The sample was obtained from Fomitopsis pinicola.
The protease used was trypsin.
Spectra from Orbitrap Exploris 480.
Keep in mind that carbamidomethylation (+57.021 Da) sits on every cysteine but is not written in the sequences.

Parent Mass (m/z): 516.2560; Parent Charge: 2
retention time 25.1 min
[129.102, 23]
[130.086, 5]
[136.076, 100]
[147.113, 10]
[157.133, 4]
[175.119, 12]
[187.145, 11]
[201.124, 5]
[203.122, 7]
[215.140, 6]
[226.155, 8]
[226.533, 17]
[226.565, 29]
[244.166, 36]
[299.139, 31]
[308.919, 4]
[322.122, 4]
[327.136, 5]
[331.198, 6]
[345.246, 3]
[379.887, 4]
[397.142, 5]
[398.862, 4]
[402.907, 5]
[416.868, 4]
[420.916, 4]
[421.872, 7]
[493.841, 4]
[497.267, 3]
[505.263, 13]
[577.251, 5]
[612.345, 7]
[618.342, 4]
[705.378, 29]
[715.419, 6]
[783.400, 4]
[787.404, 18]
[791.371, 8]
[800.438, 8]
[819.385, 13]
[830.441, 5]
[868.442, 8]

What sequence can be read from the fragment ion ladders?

Neutral precursor mass: 1030.497 Da, from m/z 516.2560 at charge 2+.

The y series is read from the C-terminus and starts from water plus a proton (19.018):
y1 147.113: +128.095 = K
y2 244.166: +97.053 = P
y3 331.198: +87.032 = S
y5 505.263: +174.065 = maybe S + S
y6 618.342: +113.079 = L/I
y7 705.378: +87.036 = S
y8 868.442: +163.064 = Y
From the final y ion to the whole peptide (MH+): 163.06 = Y

Partial sequence: YYSL<gap 174.065>SPK. L is written for L/I.

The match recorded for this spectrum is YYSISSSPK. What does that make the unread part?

SS accounts for the 174.065 gap (calc. 174.064).
The peptide's calculated mass is 1030.497 Da.

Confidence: confident
Peak identities: 129.102 is y1-18, 130.086 is y1-17, 136.076 is immonium Y, 147.113 is y1, 201.124 is internal SI, 226.155 is y2-18, 244.166 is y2, 299.139 is a2, 327.136 is b2, 331.198 is y3, 505.263 is y5, 618.342 is y6, 705.378 is y7, 868.442 is y8